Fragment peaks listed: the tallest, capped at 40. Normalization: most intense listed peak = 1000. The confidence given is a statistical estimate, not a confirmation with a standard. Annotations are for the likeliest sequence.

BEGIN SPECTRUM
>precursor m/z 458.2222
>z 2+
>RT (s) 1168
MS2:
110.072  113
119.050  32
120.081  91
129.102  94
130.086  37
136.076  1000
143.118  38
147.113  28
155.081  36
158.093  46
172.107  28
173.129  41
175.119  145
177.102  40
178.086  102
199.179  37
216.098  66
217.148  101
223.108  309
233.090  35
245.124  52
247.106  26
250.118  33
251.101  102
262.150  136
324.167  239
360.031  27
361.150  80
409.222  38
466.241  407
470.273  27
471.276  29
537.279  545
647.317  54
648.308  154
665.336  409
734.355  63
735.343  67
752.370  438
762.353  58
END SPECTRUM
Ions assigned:
175.119	y1 +R
262.150	y2 +S
409.222	y3 +F
466.241	y4 +G
537.279	y5 +A
665.336	y6 +Q
752.370	y7 +S
251.101	b2 +YS
158.093	y1-NH3
245.124	y2-NH3
648.308	y6-NH3
324.167	y6-H2O^2
734.355	y7-H2O
735.343	y7-NH3
233.090	b2-H2O
361.150	b3-H2O
223.108	a2
216.098	SQ internal
120.081	imm. F
136.076	imm. Y
Call: YSQAGFSR
Confidence: 99%
Elemental formula: C40H58N12O13 | Theoretical neutral mass: 914.4246 Da | Intensity explained: 82% | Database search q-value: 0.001 | From protein: Stimulator of interferon genes protein (STING1, Q86WV6) | Position in protein: 274-281 | Taxon: Homo sapiens | Cleavage: one end was not made by the enzyme | Order taken from the database: none

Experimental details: Organism: Homo sapiens. For digestion, trypsin was used. Instrument used: Q Exactive. Fragmentation used: HCD.